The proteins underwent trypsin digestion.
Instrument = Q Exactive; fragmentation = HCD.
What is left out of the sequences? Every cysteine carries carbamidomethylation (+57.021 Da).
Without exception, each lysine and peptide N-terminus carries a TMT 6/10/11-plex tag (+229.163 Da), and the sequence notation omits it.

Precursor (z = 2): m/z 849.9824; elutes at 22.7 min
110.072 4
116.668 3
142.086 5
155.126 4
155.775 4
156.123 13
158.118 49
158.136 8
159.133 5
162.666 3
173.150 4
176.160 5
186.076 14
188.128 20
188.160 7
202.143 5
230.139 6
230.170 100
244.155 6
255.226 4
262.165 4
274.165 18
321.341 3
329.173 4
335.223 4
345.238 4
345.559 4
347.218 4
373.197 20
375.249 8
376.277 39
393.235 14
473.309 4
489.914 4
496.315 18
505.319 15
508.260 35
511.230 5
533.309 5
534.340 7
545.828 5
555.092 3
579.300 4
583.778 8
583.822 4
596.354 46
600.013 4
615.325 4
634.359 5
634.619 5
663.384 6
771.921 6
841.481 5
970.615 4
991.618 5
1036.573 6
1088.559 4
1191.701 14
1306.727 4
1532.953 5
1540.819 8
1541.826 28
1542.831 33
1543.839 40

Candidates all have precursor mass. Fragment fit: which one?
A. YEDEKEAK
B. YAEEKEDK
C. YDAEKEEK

Final answer: C, YDAEKEEK. Compare the matched b and y ions: 3 for A, 3 for B and 12 for C.

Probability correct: 0.99
Explained peaks:
cleaved tag	230.170
y1	376.277
b1	393.235
y4²⁺	496.315
y2	505.319
b2	508.260
b5²⁺	533.309
b3	579.300
y6²⁺	596.354
y3	634.359
y4	991.618
y6	1191.701
y7	1306.727